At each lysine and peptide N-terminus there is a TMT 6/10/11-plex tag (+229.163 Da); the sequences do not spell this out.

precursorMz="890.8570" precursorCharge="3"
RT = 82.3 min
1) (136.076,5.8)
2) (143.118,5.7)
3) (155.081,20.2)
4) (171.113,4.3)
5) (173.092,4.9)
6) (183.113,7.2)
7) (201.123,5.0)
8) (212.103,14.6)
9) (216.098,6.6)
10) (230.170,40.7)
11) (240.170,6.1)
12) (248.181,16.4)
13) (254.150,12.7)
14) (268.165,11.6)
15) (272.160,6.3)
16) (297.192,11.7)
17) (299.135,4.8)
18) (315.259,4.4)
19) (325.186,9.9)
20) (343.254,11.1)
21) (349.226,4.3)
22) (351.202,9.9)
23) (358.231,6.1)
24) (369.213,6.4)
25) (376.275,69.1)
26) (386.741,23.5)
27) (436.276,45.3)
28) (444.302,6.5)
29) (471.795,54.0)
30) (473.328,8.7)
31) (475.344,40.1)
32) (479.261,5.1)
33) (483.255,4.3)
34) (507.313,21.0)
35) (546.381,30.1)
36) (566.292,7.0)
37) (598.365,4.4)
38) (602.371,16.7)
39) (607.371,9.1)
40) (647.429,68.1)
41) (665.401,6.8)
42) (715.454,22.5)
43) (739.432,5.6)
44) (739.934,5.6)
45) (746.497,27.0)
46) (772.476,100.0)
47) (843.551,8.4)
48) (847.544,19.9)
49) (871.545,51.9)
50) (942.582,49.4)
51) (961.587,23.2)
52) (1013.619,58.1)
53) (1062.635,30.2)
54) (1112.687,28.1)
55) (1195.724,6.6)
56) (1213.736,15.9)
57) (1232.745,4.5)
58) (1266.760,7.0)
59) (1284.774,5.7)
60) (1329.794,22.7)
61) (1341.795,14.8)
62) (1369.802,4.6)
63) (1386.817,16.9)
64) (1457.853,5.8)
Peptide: LTGTLGVAAVTAGPGLTNTVTAVK, 0.99
Calculated monoisotopic mass: 2669.5733 Da; Cleavages seen: 21 of 23; Organism: Equus caballus
Matched peaks: y(1) 376.275, y(2) 475.344, y(3) 546.381, y(4) 647.429, y(5) 746.497, y(6) 847.544, y(7) 961.587, y(8) 1062.635, y(10) 1232.745, y(11) 1329.794, y(11)^2 665.401, y(12) 1386.817, y(13) 1457.853, b(1) 343.254, b(2) 444.302, b(4) 602.371, b(5) 715.454, b(6) 772.476, b(7) 871.545, b(8) 942.582, b(9) 1013.619, b(10) 1112.687, b(11) 1213.736, b(12) 1284.774, b(13) 1341.795, b(11)-H2O 1195.724, b(12)-H2O 1266.760, a(1) 315.259, a(3) 473.328, a(7) 843.551, internal LG-CO 143.118, internal GP 155.081, internal LG 171.113, internal TA 173.092, internal VT-H2O 183.113, internal VT 201.123, internal GPG 212.103, internal TN 216.098, internal GTL-H2O 254.150, internal PGL 268.165, internal GTL 272.160, internal GPGL 325.186, internal PGLT 369.213, internal PGLTN 483.255, tag ion 230.170

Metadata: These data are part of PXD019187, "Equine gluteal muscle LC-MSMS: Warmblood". In terms of species, the sample is from Equus caballus. Experimental condition: strain: Warmblood; material: gluteus medius muscle; mixed groups: myofibrillar myopathy and control horses in one TMT10 set; extract: RIPA buffer protein extract, tryptic peptides. Cleaved with trypsin. The spectra were recorded on Q Exactive HF.